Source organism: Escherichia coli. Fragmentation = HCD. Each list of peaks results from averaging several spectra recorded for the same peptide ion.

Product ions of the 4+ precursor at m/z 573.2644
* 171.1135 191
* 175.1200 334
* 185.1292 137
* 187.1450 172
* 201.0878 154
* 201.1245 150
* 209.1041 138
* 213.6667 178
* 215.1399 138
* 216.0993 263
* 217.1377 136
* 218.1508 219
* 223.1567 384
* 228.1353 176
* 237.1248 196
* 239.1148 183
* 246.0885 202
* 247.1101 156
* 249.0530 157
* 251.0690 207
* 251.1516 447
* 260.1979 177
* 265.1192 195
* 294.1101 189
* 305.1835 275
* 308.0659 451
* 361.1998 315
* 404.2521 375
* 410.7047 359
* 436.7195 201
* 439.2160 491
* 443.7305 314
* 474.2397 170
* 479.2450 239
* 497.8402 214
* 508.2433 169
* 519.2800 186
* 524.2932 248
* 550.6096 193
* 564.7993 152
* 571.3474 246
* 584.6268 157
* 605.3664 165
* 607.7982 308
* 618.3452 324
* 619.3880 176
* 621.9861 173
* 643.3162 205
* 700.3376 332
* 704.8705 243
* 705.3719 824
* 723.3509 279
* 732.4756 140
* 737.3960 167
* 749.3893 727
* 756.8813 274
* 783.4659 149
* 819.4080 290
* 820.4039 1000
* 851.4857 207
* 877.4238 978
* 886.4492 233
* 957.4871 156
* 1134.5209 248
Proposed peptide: MS(+79.97)QLTHINAAGEAHMVDVSAK
Match confidence: favoured
Other possibilities: MSQLT(+79.97)HINAAGEAHMVDVSAK (outside chance)
Protein: Cyclic pyranopterin monophosphate synthase (moaC, P0A738) | Location: 1-21 | Taxon: Escherichia coli
Peak annotations, assuming the first:
| m/z | ion |
|---|---|
| 749.3893 | y7 |
| 439.2160 | int(AHMV) |
| 404.2521 | y4 |
| 700.3376 | y14^2+ |
| 618.3452 | y6 |
| 443.7305 | y8^2+ |
| 607.7982 | y12^2+ |
| 305.1835 | y3 |
| 756.8813 | y15^2+ |
| 479.2450 | y9^2+ |
| 886.4492 | y8 |
| 218.1508 | y2 |
| 643.3162 | y13^2+ |
| 550.6096 | y16^3+ |
| 519.2800 | y5 |
| 621.9861 | y18^3+ |
| 957.4871 | y9 |
| 201.1245 | y2-NH3 |